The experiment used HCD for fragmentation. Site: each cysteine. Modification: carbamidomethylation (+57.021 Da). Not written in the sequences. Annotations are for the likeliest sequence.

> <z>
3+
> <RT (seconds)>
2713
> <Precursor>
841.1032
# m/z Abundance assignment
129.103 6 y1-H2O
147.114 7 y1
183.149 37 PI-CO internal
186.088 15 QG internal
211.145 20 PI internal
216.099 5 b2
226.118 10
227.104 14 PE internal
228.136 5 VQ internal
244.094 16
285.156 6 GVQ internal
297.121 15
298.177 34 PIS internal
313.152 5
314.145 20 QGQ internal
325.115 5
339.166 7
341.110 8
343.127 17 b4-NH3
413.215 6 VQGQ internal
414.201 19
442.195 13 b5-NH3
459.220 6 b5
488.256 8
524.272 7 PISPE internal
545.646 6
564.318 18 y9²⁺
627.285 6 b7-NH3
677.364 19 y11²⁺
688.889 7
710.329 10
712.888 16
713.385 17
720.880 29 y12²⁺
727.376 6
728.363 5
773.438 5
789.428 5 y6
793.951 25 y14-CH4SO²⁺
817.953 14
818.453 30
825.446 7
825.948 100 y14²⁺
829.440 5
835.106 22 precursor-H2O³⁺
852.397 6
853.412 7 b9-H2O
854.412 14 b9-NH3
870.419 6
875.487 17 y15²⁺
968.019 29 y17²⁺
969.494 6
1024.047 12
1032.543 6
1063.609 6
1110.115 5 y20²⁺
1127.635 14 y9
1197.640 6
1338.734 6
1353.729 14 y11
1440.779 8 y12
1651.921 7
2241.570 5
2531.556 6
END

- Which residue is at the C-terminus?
  K (lysine).

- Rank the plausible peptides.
  QSSGVQGQVPISPEPLQRPEM[+15.9949]LK
Reliability: 90%
Other candidates: none in contention

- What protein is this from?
  CUE domain-containing protein 2 (CUEDC2, Q9H467), residues 99 to 121.

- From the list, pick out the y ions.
  y1, y6, y9, y11, y12, y14, y15, y17 and y20.